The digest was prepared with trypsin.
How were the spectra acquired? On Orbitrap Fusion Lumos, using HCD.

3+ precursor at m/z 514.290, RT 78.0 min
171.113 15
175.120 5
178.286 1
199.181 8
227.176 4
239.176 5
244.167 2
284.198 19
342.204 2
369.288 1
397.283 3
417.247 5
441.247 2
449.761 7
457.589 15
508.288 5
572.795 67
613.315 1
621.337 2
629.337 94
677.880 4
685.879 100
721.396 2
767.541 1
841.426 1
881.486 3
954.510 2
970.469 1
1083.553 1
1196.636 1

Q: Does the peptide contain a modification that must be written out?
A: No reportable modification.

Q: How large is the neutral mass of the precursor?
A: Neutral mass: 1539.848 Da; formula: (m/z − 1.00728) × 3.

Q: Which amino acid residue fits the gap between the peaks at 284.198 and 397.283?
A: Taking the difference yields 113.085, in agreement with leucine or isoleucine (L/I), residue mass 113.084.

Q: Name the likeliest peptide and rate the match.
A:
  GLLLDMPLRDIER (near certain, 99%)

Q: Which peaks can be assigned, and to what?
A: 171.113 = b2, 175.120 = y1, 199.181 = internal LL-CO, 227.176 = internal LL, 284.198 = b3, 342.204 = internal LLD, 369.288 = a4, 397.283 = b4, 417.247 = y3, 441.247 = y7-NH3²⁺, 449.761 = y7²⁺, 457.589 = y11³⁺, 508.288 = precursor-H2O³⁺, 572.795 = y9²⁺, 629.337 = y10²⁺, 685.879 = y11²⁺, 881.486 = y7-NH3